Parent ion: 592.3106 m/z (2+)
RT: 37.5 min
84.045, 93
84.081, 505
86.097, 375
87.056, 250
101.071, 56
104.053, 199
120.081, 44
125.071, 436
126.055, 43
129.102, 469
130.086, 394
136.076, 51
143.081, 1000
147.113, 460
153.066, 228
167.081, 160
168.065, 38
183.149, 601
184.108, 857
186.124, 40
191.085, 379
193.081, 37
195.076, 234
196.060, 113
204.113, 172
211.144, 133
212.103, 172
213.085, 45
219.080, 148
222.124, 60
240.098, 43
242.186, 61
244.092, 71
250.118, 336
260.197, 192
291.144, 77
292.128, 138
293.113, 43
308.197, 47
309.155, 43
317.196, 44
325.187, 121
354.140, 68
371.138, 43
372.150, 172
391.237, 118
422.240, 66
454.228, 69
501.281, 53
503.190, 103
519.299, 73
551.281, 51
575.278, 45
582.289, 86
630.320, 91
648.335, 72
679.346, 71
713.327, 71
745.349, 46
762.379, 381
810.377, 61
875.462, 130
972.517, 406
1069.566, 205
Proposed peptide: NPPINEQMLK - confident
Modified residues: none
Elemental formula: C51H86N14O16S
Bond coverage: 9 of 9
Protein: UPF0154 protein BG04_1005 (BG04_1005, A0A0B6ASU7)
Organism: Priestia megaterium
Residues the ladder does not order: none
Annotation:
| m/z | ion |
|---|---|
| 84.05 | imm E-H2O |
| 84.08 | imm K-NH3 |
| 86.10 | imm L/I |
| 87.06 | a1 |
| 101.07 | imm Q |
| 104.05 | imm M |
| 129.10 | y1-H2O |
| 130.09 | y1-NH3 |
| 147.11 | y1 |
| 183.15 | int. PI-CO |
| 184.11 | a2 |
| 195.08 | b2-NH3 |
| 211.14 | int. PI |
| 212.10 | b2 |
| 242.19 | y2-H2O |
| 244.09 | int. NE |
| 260.20 | y2 |
| 291.14 | b3-H2O |
| 292.13 | b3-NH3 |
| 308.20 | int. PPI |
| 309.16 | b3 |
| 325.19 | int. PIN |
| 354.14 | int. NEQ-H2O |
| 372.15 | int. NEQ |
| 391.24 | y3 |
| 422.24 | b4 |
| 454.23 | int. PINE |
| 501.28 | y4-H2O |
| 503.19 | int. NEQM |
| 519.30 | y4 |
| 551.28 | int. PPINE |
| 582.29 | int. PINEQ |
| 648.34 | y5 |
| 713.33 | int. PINEQM |
| 745.35 | y6-NH3 |
| 762.38 | y6 |
| 875.46 | y7 |
| 972.52 | y8 |
| 1069.57 | y9 |

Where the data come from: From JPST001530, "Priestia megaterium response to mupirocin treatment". Source organism: Priestia megaterium NBRC 15308 = ATCC 14581. Conditions of this sample: strain: NBRC 15308 (ATCC 14581). Protein digestion was performed with trypsin. These spectra were measured on Q Exactive.